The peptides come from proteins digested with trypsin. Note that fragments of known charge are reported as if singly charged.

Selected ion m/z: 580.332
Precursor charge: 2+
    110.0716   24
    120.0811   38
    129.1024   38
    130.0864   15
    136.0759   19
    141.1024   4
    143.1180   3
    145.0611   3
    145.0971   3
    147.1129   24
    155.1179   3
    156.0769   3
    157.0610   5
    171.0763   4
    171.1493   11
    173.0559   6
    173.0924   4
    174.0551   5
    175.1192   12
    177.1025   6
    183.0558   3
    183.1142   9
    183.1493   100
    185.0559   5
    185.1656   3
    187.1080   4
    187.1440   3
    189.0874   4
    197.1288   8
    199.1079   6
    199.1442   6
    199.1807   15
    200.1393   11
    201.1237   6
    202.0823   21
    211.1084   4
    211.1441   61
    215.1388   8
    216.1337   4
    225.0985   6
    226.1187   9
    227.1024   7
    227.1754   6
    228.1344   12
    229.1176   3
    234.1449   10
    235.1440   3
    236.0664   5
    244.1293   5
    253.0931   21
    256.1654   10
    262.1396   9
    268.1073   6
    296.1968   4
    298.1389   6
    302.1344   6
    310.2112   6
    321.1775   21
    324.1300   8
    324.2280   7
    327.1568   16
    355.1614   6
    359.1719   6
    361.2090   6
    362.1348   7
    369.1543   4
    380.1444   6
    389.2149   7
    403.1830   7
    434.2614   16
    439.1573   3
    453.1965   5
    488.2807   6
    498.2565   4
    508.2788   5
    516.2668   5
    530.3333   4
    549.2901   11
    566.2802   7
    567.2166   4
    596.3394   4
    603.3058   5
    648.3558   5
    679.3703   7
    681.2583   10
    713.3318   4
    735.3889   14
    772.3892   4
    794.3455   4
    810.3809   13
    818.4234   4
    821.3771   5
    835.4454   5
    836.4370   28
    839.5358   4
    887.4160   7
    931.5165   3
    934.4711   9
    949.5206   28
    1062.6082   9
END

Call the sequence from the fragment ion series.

At charge 2+, a precursor m/z of 580.332 gives a neutral mass of 1158.649 Da.

Stepping through the y ions from the C-terminus, beginning from water plus a proton (19.018):
y1 147.1129: +128.0951 = K
y2 234.1449: +87.0320 = S
y3 321.1775: +87.0326 = S
y4 434.2614: +113.0839 = L/I
y5 549.2901: +115.0287 = D
y6 648.3558: +99.0657 = V
y7 735.3889: +87.0331 = S
y8 836.4370: +101.0481 = T
y9 949.5206: +113.0836 = L/I
y10 1062.6082: +113.0876 = L/I
From the last y ion to the intact peptide (MH+): 97.05 = P

b series | from N-terminus | start H+ (1.007):
b2 211.1441: +210.1368 = possibly L/I + P (order not shown)
b3 324.2280: +113.0839 = L/I

Assigned peptide PLLTSVDLSSK, theoretical mass 1158.650 Da. Telling L from I takes more than these masses.

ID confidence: high, 99%
Peak assignments: {"y1": 147.11, "y2": 234.14, "y3": 321.18, "y4": 434.26, "y5": 549.29, "y6": 648.36, "y7": 735.39, "y8": 836.44, "y9": 949.52, "y10": 1062.61, "b2": 211.14, "b3": 324.23, "y1-H2O": 129.10, "y1-NH3": 130.09, "y2-H2O": 216.13, "y8-H2O": 818.42, "y9-H2O": 931.52, "a2": 183.15, "int. SVD": 302.13, "int. TSVD": 403.18}